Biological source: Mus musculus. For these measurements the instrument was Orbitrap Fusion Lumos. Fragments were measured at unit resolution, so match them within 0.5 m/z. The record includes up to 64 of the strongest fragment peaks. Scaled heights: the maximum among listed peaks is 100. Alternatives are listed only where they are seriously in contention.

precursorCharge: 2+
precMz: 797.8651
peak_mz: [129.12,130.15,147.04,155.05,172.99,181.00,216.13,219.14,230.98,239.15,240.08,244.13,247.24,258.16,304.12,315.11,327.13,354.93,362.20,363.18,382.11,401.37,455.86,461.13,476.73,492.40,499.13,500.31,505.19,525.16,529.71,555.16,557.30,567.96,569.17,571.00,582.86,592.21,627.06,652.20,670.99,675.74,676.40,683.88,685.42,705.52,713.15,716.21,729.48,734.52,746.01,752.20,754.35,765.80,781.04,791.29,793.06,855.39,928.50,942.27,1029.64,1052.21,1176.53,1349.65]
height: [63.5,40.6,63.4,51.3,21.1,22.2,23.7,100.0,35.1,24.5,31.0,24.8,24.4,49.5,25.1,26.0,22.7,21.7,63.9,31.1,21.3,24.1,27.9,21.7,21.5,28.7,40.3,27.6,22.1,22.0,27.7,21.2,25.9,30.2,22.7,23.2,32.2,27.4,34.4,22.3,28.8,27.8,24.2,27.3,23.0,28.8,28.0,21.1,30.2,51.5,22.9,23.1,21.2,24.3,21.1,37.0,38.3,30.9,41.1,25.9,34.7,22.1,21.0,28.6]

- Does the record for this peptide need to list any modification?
  Yes, it is modified: oxidation on M1.

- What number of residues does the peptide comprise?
  Residue count: 14.

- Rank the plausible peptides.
  1. M[Oxidation]VGDFTHDQSVSQK, probability 99%

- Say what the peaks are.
  129.12	y1-H2O
147.04	y1
219.14	a2
247.24	b2
304.12	b3
362.20	y3
461.13	y4
567.96	b10 2+
676.40	y6
791.29	y7
928.50	y8
1029.64	y9
1176.53	y10

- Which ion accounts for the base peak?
  The peak at m/z 219.14 is the ion a2, which here means the first 2 residues (MV), charge 1+, minus CO.

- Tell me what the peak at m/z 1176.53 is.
  m/z 1176.53 = y10; the last 10 residues (FTHDQSVSQK), charge 1+.